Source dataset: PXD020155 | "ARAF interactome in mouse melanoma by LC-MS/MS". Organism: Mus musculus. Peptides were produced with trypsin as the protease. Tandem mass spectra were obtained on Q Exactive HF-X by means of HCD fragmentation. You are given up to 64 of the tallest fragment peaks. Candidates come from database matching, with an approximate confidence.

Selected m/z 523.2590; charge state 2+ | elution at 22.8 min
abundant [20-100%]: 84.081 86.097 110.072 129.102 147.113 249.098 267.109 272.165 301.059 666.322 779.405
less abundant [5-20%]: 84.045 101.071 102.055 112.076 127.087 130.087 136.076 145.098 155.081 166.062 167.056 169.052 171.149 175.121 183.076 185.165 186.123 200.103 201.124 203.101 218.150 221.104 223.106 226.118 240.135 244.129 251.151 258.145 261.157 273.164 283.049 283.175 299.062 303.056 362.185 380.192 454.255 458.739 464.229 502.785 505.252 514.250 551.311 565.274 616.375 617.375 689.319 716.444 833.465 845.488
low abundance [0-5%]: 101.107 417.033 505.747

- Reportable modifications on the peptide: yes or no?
  No, there is none to report.

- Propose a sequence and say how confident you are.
  EHLTTSMAR
Estimated probability: 0.99

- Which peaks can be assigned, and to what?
  b2-H2O: 249.098
b2: 267.109
y6: 666.322
y7: 779.405
imm. H: 110.072
imm. L/I: 86.097
y1: 175.121
y5: 565.274
b3: 380.192
y4: 464.229
y8^2: 458.739
imm. E-H2O: 84.045
prec-H2O^2: 514.250
a1: 102.055
b3-H2O: 362.185

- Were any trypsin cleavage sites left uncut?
  No missed sites.

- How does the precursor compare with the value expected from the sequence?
  Theoretical m/z 523.2584; mass error +1.2 ppm.

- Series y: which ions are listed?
  y1, y4, y5, y6, y7 and y8.